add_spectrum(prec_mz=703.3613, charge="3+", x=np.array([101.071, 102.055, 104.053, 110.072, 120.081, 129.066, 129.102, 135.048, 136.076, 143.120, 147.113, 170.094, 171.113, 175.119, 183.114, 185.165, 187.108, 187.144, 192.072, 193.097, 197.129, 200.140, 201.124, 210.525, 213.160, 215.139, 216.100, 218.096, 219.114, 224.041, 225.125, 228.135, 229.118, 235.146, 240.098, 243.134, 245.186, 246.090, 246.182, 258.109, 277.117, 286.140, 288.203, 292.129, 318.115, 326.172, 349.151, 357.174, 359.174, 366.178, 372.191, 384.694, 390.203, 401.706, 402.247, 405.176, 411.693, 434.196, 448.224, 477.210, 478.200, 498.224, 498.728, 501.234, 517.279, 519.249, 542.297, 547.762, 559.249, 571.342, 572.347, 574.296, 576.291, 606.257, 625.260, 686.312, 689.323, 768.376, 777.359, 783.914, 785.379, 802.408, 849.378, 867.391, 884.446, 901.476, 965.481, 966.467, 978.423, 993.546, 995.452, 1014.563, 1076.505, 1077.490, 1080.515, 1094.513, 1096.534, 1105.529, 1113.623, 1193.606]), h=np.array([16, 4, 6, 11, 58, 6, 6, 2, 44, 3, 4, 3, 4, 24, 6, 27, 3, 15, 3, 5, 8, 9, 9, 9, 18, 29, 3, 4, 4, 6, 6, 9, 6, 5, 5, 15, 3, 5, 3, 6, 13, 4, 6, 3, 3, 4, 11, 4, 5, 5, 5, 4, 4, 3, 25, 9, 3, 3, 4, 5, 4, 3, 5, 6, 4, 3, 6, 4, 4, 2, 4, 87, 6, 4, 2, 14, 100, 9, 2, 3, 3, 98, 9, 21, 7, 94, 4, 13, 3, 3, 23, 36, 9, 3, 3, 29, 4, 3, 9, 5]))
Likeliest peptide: ELFEQGYQVIVLDGDNIR
Conf.: 0.99
Elemental formula: C94H146N24O31 | Theoretical neutral mass: 2107.0586 Da | Precursor error: +1.7 ppm | Share of listed intensity explained: 79% | Bonds covered: 14 of 17 | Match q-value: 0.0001 | Protein: Probable adenylyl-sulfate kinase (cysC, O34577) | Location: 49-66 | Protein's organism: Bacillus subtilis | Precursor neutral mass: 2107.062 Da
Fragment assignments:
101.071 Q immonium
102.055 a(1)
120.081 F immonium
136.076 Y immonium
175.119 y(1)
185.165 int(VI-CO)
200.140 int(QV-CO)
201.124 int(LD-CO)
213.160 int(VI)
215.139 a(2)
225.125 b(2)-H2O
228.135 int(QV)
229.118 int(LD)
240.098 int(EQ-H2O)
243.134 b(2)
258.109 int(EQ)
277.117 int(FE)
286.140 int(LDG)
288.203 y(2)
292.129 int(YQ)
349.151 int(QGY)
372.191 b(3)-H2O
390.203 b(3)
401.706 y(7)++
402.247 y(3)
405.176 int(FEQ)
448.224 int(GYQV)
477.210 int(QGYQ)
501.234 b(4)-H2O
517.279 y(4)
519.249 b(4)
574.296 y(5)
686.312 b(6)-H2O
689.323 y(6)
785.379 y(7)-NH3
802.408 y(7)
849.378 b(7)-H2O
867.391 b(7)
884.446 y(8)-NH3
901.476 y(8)
978.423 b(8)-NH3
995.452 b(8)
1014.563 y(9)
1076.505 b(9)-H2O
1077.490 b(9)-NH3
1094.513 b(9)
1113.623 y(10)

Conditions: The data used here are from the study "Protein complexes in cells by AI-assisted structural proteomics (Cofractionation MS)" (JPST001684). The sample derives from Bacillus subtilis subsp. subtilis str. 168. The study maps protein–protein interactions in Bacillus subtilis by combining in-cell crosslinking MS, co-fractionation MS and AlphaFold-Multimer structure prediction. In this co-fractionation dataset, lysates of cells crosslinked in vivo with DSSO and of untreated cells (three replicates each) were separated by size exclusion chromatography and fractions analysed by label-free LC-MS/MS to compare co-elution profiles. Sample details: strain: 168. Digestion protease: trypsin. Mass spectrometer used: Q Exactive.